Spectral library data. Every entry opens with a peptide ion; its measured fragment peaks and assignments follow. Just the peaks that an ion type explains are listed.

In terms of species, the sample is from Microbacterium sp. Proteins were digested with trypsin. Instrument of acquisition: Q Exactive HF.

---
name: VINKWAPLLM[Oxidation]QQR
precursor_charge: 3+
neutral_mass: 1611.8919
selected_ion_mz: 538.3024
Mz: [159.092,175.119,185.165,213.160,431.237,500.262,514.274,578.273,627.356,691.355,712.419,740.444,837.500,901.494,922.554,1158.601]
y: [28,95,100,36,34,22,62,51,55,51,33,18,28,28,17,15]
ann: ["imm. W","y1","a2","b2","y3","NKWA internal","y4-CH4SO","y4","y5-CH4SO","y5","b6","y6-CH4SO","y7-CH4SO","y7","b8","y9"]
Est. probability: 0.99